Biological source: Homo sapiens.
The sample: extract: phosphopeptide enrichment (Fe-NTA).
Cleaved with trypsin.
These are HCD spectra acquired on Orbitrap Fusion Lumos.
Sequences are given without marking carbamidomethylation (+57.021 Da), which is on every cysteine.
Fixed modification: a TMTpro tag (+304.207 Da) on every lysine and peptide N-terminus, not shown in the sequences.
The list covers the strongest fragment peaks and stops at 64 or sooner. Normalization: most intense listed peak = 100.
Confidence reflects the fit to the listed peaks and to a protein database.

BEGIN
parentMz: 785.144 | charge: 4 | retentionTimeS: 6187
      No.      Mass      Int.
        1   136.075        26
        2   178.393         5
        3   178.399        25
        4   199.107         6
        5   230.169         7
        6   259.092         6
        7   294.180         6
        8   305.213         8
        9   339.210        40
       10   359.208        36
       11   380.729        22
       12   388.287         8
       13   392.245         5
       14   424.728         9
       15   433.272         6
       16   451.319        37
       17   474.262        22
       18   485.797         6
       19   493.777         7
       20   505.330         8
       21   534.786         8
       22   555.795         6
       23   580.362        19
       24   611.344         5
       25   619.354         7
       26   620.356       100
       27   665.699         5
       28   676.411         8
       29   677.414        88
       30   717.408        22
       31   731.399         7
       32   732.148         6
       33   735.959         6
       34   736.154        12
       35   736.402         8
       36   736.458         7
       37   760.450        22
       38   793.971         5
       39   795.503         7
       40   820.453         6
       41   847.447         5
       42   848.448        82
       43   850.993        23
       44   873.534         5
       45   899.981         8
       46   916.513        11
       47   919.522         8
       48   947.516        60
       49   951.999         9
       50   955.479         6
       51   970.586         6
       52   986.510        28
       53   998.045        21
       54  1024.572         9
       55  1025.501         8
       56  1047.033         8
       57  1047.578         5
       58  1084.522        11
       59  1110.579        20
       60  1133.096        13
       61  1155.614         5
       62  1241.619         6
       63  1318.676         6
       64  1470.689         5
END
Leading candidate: SLDPMVYMNDKS[+79.9663]PLT[+79.9663]PEK
Match probability: 0.99
PTMs: phosphorylation on S12 and phosphorylation on T15; Calculated monoisotopic mass: 3136.5449 Da; Share of listed intensity explained: 65%; Cleavages seen: 14 of 17; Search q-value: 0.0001; Protein: Protein-tyrosine kinase 2-beta (PTK2B, Q14289); Measured neutral mass: 3136.547 Da; Residues the ladder does not order: N9-D10, P13-T15
Explained peaks:
mz,ion
136.075,imm(Y)
305.213,tag ion
339.210,y3++
380.729,y4-H3PO4++
392.245,b1
451.319,y1
485.797,y6-H3PO4++
505.330,b2
534.786,y6++
580.362,y2
620.356,b3
677.414,y3
717.408,b4
760.450,y4-H3PO4
820.453,a5
848.448,b5
873.534,y5-H3PO4
899.981,y10-H3PO4++
919.522,a6
947.516,b6
951.999,b11++
970.586,y6-H3PO4
986.510,b12-H3PO4++
1047.033,y12-H3PO4++
1110.579,b7
1241.619,b8
1470.689,b10